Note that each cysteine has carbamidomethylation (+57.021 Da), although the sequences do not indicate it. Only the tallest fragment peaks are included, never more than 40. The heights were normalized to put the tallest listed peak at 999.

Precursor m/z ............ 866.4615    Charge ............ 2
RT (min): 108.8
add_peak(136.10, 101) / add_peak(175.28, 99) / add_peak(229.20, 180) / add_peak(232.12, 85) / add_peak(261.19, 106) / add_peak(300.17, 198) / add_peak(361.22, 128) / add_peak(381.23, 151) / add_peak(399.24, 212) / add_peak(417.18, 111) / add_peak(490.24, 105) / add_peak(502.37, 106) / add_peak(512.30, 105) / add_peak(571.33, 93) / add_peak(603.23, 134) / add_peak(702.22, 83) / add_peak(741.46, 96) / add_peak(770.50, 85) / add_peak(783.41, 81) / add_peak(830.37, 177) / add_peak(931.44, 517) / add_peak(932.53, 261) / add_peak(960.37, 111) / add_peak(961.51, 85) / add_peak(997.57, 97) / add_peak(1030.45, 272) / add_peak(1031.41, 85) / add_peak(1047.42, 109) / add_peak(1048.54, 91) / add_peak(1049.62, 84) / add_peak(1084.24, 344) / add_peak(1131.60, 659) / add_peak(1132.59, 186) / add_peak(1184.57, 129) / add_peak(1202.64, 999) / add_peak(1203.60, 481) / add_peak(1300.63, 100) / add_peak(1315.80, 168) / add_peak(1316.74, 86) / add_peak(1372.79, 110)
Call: LDSTIATVTQVLEEGR
P(correct): 0.99
Mods: none
Chemical formula: C73H126N20O28
Calculated monoisotopic mass: 1730.9050 Da
Explained intensity: 72%
Cleavages seen: 11 of 15
Protein match: E3 ubiquitin-protein ligase TRIM71 (trim71, E7FAM5)
Position in protein: 367-382
Precursor neutral mass: 1730.908 Da
Order taken from the database: L1-D2, S3-T4, T7-V8, Q10-V11
Fragment ions: 1202.64 is y11, 1131.60 is y10, 931.44 is y8, 1203.60 is y11 iso1, 1030.45 is y9 or b10, 932.53 is y8 iso1, 399.24 is b4-H2O, 1132.59 is y10 iso1, 229.20 is b2, 830.37 is y7, 1315.80 is y12, 603.23 is y5, 1184.57 is y11-H2O, 361.22 is y3, 417.18 is b4, 502.37 is a5, 490.24 is y4, 512.30 is b5-H2O, 175.28 is y1, 1316.74 is y12 iso1, 232.12 is y2, 702.22 is y6 or b7, 783.41 is b8-H2O

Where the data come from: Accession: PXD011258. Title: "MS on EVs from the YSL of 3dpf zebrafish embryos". The sample was obtained from Danio rerio. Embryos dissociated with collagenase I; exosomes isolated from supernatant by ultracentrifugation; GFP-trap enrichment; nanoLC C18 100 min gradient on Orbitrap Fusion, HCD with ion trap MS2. Sample details: material: extracellular vesicles. The enzyme used for digestion was trypsin. Instrument = LTQ Orbitrap; fragmentation = HCD. Fragments were measured at unit resolution, so match them within 0.5 m/z.